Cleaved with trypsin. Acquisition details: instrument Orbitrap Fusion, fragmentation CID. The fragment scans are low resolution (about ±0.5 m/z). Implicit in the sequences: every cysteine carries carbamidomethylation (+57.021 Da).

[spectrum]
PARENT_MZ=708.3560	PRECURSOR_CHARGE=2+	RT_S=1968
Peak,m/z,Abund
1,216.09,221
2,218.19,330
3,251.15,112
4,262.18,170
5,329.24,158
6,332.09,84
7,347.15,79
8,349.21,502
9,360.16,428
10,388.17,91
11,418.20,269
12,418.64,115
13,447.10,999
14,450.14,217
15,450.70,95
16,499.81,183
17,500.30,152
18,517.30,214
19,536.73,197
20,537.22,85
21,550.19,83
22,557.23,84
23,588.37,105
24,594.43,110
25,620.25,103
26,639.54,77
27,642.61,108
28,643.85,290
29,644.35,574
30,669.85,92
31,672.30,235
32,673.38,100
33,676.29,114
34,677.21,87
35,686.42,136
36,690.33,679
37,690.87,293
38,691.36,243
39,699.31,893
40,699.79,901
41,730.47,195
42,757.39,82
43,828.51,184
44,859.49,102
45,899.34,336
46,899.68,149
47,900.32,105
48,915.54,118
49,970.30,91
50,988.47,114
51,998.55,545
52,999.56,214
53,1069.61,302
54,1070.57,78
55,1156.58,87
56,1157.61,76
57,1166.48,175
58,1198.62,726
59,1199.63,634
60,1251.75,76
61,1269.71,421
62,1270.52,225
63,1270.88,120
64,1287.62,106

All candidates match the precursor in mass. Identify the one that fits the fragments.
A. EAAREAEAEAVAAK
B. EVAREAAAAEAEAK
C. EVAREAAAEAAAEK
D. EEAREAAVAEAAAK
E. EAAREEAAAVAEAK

E. Number of matched b and y ions: 11 for A, 10 for B, 8 for C, 9 for D and 20 for E.

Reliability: very strong
What each peak is: {"218.19": "y2", "329.24": "y3-H2O", "347.15": "y3", "418.20": "y4", "499.81": "b10++", "500.30": "y5-NH3", "517.30": "y5", "557.23": "b5", "588.37": "y6", "643.85": "y13++", "686.42": "b6", "699.79": "precursor-H2O++", "730.47": "y8", "757.39": "b7", "828.51": "b8", "859.49": "y9", "899.34": "b9", "988.47": "y10", "998.55": "b10", "999.56": "b10 M+1", "1069.61": "b11", "1070.57": "b11 M+1", "1198.62": "b12", "1199.63": "b12 M+1", "1251.75": "b13-H2O", "1269.71": "b13", "1270.52": "b13 M+1"}